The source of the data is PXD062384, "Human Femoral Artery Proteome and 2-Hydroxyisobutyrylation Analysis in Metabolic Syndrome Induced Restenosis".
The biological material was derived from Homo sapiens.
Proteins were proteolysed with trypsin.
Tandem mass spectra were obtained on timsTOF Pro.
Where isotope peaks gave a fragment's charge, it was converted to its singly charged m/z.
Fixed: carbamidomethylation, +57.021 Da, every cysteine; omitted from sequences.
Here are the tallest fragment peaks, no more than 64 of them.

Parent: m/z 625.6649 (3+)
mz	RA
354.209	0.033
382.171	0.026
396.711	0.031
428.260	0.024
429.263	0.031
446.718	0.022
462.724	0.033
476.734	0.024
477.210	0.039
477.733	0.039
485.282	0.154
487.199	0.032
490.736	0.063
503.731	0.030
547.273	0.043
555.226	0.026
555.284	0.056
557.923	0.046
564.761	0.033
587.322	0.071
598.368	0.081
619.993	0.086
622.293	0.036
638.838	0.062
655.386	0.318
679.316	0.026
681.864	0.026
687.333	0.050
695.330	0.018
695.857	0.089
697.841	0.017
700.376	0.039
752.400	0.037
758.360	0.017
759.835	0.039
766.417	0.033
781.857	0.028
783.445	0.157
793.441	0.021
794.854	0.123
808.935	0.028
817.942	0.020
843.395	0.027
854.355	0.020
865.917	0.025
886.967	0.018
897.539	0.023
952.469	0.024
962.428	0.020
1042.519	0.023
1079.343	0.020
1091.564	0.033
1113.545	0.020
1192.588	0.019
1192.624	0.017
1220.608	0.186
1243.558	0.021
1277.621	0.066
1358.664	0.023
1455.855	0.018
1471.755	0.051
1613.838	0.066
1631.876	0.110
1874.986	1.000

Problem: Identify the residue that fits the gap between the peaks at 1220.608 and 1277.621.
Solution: With a residue mass of 57.021, glycine (G) matches the gap of 57.013.

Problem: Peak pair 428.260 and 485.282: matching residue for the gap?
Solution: The gap amounts to 57.022; the matching residue is glycine (G) at residue mass 57.021.

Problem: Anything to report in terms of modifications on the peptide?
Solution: No.

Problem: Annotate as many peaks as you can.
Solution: 1874.986 is prec; 655.386 is y7; 1220.608 is b10; 783.445 is y8; 485.282 is y5; 1631.876 is y15; 695.857 is b12^2+; 619.993 is prec-17^3+; 598.368 is y6; 587.322 is y16^3+; 1277.621 is b11; 1613.838 is y15-18; 638.838 is y12^2+; 752.400 is y14^2+; 766.417 is y8-17; 428.260 is y4; 962.428 is b8-17

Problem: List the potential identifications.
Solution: DKQNLHENLQGLGPGVR (0.99)